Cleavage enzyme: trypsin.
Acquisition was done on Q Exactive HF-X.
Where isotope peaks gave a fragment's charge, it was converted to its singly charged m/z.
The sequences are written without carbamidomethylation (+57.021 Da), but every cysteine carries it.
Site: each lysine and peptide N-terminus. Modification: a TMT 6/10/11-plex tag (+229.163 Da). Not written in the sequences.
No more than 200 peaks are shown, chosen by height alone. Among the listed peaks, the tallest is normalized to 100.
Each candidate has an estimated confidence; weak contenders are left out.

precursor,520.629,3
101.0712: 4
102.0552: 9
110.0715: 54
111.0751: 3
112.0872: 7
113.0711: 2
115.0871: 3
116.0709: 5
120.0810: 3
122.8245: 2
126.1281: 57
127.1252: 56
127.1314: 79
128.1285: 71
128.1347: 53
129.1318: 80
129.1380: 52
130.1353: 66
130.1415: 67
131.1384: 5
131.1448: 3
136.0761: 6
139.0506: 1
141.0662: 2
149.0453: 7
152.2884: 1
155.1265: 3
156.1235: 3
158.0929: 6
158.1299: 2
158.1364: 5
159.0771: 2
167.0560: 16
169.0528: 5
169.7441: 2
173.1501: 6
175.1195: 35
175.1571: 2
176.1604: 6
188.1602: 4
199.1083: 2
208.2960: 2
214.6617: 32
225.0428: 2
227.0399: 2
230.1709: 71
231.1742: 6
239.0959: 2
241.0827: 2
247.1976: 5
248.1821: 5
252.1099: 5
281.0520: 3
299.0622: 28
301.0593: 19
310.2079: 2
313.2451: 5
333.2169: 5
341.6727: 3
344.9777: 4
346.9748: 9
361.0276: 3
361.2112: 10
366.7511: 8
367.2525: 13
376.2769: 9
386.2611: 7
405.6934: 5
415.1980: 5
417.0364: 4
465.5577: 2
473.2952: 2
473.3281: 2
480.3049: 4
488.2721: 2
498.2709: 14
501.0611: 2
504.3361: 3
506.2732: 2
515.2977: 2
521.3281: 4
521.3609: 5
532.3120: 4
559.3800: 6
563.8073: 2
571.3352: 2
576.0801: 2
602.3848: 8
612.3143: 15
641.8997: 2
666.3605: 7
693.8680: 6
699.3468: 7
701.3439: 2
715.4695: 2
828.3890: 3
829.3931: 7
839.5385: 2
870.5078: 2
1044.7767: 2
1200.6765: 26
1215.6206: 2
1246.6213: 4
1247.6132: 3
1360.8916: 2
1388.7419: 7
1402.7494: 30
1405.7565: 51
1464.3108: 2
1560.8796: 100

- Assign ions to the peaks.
  102.0552 imm E, 110.0715 imm H, 111.0751 imm H iso1, 112.0872 imm R-NH3, 126.1281 reporter, 127.1252 reporter, 127.1314 reporter, 128.1285 reporter, 128.1347 reporter, 129.1318 reporter, 129.1380 reporter, 130.1353 reporter, 130.1415 reporter, 131.1384 reporter, 131.1448 reporter, 158.0929 y1-NH3, 175.1195 y1, 230.1709 whole tag, 231.1742 whole tag iso1, 310.2079 y3 2+, 333.2169 a1, 361.2112 b1, 366.7511 y4 2+, 405.6934 b5-H2O 2+, 498.2709 b2, 602.3848 y3-NH3, 612.3143 b3, 699.3468 b4, 715.4695 y4-NH3, 828.3890 b5

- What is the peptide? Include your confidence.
  * MHNSEISKR (confident)

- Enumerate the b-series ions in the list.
  b1, b2, b3, b4 and b5.

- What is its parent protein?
  Transcription factor SOX-14 (SOX14, O95416), residues 33 to 41; the same sequence is also encoded elsewhere (other genes: 5).